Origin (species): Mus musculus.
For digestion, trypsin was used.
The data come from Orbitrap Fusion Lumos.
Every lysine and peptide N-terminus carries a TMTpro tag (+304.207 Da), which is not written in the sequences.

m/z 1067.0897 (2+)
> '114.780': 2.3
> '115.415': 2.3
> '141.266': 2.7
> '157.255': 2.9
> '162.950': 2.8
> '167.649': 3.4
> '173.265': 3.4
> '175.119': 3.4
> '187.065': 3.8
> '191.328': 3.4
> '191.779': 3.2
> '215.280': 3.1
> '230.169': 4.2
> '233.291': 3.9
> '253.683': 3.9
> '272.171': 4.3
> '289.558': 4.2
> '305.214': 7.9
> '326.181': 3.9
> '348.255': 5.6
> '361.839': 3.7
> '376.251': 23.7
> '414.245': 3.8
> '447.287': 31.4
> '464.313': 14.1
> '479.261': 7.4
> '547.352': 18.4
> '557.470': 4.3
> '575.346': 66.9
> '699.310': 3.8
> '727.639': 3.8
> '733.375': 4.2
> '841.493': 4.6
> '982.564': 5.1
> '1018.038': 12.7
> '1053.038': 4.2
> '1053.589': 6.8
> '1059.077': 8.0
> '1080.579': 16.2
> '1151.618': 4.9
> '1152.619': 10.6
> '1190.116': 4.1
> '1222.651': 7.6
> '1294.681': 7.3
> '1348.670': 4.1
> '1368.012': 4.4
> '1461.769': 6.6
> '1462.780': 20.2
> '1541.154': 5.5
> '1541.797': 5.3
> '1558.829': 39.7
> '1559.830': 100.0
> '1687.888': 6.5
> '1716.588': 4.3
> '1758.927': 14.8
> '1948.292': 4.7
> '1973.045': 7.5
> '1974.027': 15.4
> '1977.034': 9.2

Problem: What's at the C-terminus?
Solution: Arginine [R].

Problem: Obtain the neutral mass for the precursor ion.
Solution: 2132.165 Da, which is the difference m/z − 1.00728 multiplied by 2.

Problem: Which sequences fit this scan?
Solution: {"AAQPPAAAAPSAVGSPAAAPR": 0.99}

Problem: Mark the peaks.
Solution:
175.119 y1+
272.171 y2+
305.214 tag ion
326.181 y3-NH3+
348.255 a1+
376.251 b1+
414.245 y4+
447.287 b2+
479.261 int PPAAAA
547.352 a3+
575.346 b3+
982.564 b8+
1053.589 b9+
1080.579 y12+
1151.618 y13+
1222.651 y14+
1461.769 y17+
1541.797 y18-NH3+
1558.829 y18+

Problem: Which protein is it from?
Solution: Coiled-coil-helix-coiled-coil-helix domain-containing protein 2 (Chchd2, Q9D1L0), residues 31 to 51 (other genes whose proteins hold it: 1).

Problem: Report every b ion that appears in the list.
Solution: b1, b2, b3, b8 and b9.

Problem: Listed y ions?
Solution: y1, y2, y4, y12, y13, y14, y17 and y18.

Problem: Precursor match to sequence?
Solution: The calculated m/z comes out at 1067.0904, for an error of -0.7 ppm.